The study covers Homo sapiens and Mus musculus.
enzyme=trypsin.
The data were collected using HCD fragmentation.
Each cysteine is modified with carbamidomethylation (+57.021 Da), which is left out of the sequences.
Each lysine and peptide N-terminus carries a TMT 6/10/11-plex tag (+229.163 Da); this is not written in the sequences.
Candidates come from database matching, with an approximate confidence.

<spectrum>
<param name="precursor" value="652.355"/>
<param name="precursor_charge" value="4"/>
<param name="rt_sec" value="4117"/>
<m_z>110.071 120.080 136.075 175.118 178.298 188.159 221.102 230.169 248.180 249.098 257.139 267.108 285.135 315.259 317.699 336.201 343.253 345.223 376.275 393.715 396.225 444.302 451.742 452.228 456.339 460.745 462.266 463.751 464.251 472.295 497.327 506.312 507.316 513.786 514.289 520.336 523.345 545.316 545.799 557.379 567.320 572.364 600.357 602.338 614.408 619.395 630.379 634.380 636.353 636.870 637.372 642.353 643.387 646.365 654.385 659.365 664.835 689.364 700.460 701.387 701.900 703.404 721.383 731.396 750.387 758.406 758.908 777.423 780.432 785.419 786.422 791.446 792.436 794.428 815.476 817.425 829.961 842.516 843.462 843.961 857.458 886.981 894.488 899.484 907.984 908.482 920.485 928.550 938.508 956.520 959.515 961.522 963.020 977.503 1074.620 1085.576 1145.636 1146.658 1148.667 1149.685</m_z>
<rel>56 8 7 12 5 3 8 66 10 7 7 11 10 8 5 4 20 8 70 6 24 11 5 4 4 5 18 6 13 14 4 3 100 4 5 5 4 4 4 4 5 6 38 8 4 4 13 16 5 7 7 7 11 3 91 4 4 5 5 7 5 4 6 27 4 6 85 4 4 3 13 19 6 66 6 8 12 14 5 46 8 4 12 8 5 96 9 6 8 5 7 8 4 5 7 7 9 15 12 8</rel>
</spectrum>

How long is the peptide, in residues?
The peptide has 16 residues.

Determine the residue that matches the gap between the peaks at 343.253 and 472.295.
The spacing of 129.042 matches glutamate (E), whose residue mass is 129.043.

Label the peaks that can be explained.
376.275 → y1
507.316 → y2
654.385 → y3
791.446 → y4
396.225 → y4^2+
920.485 → y5
460.745 → y5^2+
545.799 → y7^2+
938.508 → y12^2+
343.253 → b1
472.295 → b2
600.357 → b3
731.396 → b4
636.870 → b7^2+
701.387 → b8^2+
758.908 → b9^2+
794.428 → b10^2+
843.961 → b11^2+
908.482 → b12^2+
451.742 → y5-18^2+
452.228 → y5-17^2+
750.387 → b9-17^2+
785.419 → b10-18^2+
899.484 → b12-18^2+
315.259 → a1
444.302 → a2
572.364 → a3
703.404 → a4
249.098 → int. EH-18
257.139 → int. HF-28
267.108 → int. EH
285.135 → int. HF
602.338 → int. KED
689.364 → int. SKED
786.422 → int. PSKED
857.458 → int. PSKEDA
110.071 → H immonium
120.080 → F immonium
230.169 → tag ion
637.372 → b7^2+ isotope

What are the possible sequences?
LEQMPSKEDAVEHFMK
Posterior probability: 99%

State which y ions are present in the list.
y1, y2, y3, y4, y5, y7 and y12.